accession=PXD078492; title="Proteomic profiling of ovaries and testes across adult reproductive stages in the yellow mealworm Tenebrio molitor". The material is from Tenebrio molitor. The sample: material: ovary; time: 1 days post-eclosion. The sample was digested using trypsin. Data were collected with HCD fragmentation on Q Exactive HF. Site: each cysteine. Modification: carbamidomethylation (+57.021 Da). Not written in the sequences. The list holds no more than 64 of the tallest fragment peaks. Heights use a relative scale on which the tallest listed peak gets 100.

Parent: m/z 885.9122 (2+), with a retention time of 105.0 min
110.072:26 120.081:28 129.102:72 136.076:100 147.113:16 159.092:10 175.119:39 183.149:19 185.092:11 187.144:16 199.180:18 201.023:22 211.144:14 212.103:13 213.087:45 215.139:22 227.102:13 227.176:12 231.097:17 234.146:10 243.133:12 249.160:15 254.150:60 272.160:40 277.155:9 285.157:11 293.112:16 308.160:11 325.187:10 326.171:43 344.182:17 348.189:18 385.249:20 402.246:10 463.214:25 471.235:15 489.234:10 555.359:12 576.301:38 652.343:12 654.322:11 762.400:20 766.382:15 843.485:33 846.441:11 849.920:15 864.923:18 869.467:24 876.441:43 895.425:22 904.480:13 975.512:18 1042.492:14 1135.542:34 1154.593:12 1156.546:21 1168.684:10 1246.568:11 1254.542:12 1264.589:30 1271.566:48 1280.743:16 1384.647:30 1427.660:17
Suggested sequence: ETLYECVNSVLDNSK, secure
Mods: only the fixed ones
Mass error: -2.4 ppm
Intensity explained: 41%
Protein: Large ribosomal subunit protein uL1 (GEV33_008122, A0A8J6HJD0)
Location: 8-22
Organism: Tenebrio molitor
Measured neutral mass: 1769.810 Da
Peaks accounted for: 129.102 y(1)-H2O, 136.076 immonium Y, 147.113 y(1), 213.087 b(2)-H2O, 231.097 b(2), 234.146 y(2), 326.171 b(3)-H2O, 344.182 b(3), 348.189 y(3), 463.214 y(4), 489.234 b(4)-H2O, 576.301 y(5), 762.400 y(7), 876.441 y(8), 975.512 y(9), 1135.542 y(10), 1246.568 y(11)-H2O, 1264.589 y(11), 1427.660 y(12)